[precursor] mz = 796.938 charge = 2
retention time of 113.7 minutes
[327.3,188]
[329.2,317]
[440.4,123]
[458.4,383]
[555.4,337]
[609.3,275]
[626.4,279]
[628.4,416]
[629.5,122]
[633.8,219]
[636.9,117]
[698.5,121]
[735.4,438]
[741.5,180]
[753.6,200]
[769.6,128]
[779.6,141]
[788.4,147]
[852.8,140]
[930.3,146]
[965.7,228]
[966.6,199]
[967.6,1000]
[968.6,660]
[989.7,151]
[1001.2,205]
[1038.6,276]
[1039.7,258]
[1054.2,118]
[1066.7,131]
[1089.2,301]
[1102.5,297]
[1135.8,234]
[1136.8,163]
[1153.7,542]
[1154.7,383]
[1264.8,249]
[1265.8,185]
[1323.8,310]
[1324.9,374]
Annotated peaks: 329.2 y3, 458.4 y4, 628.4 y6, 741.5 y7, 967.6 y9, 1038.6 y10, 1153.7 y11, 633.8 y12(2+), 1323.8 y13, 327.3 b3, 440.4 b4, 555.4 b5, 626.4 b6, 965.7 b9, 1135.8 b11, 1264.8 b12, 629.5 y6 13C, 968.6 y9 13C, 1136.8 b11 13C, 1154.7 y11 13C, 1265.8 b12 13C
Potential peptides:
1) (cam)-VLGIDAPEIGIEPGR: moderate, 70%
2) something else: very low, 30%
Observed mass: 1591.861 Da

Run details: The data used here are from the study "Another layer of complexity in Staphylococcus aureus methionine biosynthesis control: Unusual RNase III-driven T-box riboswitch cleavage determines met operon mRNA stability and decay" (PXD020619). The specimen is from Staphylococcus aureus subsp. aureus str. Newman. Recorded for this sample: strain: Newman; material: cells; medium: chemically defined medium without methionine; treatment: methionine addition after methionine deprivation; dose: 10 mM methionine; time: 240 min after methionine addition; method: Orbitrap Elite, label-free. The digest was prepared with trypsin. Fragmentation used: CID. MS2 resolution: low (0.5 m/z tolerance).